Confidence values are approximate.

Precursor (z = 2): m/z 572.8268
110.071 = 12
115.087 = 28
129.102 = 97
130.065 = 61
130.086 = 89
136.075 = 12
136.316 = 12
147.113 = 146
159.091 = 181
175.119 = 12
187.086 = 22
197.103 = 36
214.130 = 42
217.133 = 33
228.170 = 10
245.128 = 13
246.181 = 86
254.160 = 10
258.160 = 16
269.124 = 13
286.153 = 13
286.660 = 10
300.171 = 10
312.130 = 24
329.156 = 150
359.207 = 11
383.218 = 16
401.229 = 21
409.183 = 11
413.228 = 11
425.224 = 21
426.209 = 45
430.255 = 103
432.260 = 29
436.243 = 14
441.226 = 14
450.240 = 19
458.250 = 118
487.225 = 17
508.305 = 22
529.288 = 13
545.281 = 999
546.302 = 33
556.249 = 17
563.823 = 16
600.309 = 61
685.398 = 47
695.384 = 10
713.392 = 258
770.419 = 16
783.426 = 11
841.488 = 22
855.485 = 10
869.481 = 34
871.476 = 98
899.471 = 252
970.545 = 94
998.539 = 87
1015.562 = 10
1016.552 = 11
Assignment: ERNSLLWVK 50%; ERNSILWVK 50%
Mass alone cannot separate the I and L versions.
Precursor neutral mass: 1143.639 Da
Ion assignments under the best match: 129.102 -> y1-18 | 130.086 -> y1-17 | 147.113 -> y1 | 159.091 -> immonium W | 228.170 -> y2-18 | 246.181 -> y2 | 269.124 -> b2-17 | 286.153 -> b2 | 430.255 -> y7(2+) | 432.260 -> y3 | 450.240 -> b7(2+) | 487.225 -> b4 | 508.305 -> y8(2+) | 563.823 -> p-18(2+) | 600.309 -> b5 | 685.398 -> a6 | 695.384 -> b6-18 | 713.392 -> b6 | 841.488 -> y7-18 | 871.476 -> a7 | 899.471 -> b7 | 970.545 -> a8 | 998.539 -> b8

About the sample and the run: organism=Homo sapiens. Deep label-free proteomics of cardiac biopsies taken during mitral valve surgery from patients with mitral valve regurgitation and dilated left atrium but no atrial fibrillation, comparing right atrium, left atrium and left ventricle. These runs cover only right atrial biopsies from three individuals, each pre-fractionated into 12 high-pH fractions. The sample: material: right atrium biopsy; clinical group: mitral valve regurgitation; fraction: 11. Digestion enzyme: trypsin. Acquisition details: instrument Q Exactive, fragmentation HCD.